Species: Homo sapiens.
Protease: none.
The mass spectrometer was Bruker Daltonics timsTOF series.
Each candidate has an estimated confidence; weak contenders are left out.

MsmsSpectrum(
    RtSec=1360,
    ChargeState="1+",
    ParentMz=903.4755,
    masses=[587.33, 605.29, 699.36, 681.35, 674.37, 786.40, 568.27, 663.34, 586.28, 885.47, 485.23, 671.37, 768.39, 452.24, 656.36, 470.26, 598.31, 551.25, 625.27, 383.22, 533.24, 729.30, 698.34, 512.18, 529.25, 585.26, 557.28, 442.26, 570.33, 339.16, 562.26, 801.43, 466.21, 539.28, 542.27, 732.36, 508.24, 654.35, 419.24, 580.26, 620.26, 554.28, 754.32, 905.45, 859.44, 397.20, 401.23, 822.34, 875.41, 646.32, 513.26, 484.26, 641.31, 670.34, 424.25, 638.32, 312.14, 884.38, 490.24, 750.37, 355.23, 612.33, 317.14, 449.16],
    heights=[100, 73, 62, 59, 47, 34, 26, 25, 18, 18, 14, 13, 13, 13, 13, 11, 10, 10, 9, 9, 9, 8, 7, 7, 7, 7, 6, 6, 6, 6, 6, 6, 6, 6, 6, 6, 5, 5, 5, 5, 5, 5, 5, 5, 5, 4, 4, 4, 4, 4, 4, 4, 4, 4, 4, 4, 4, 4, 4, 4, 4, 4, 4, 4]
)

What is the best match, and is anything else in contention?
TQSPATLSV
Probability: 0.99

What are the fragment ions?
317.14 b3, 383.22 internal PATL, 401.23 y4-H2O, 419.24 y4, 470.26 internal PATLS, 485.23 b5, 568.27 b6-H2O, 586.28 b6, 587.33 y6, 656.36 y7-H2O, 671.37 a7, 674.37 y7, 681.35 b7-H2O, 699.36 b7, 768.39 b8-H2O, 786.40 b8, 885.47 precursor-H2O

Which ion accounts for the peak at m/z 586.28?
The peak at m/z 586.28 is the ion b6, which here means the first 6 residues (TQSPAT), charge 1+.

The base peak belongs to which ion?
At m/z 587.33: y6, corresponding to the last 6 residues (PATLSV), charge 1+.

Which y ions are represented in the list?
y4, y6 and y7.

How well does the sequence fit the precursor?
Compared with the calculated m/z (903.4782), the error amounts to -3.0 ppm.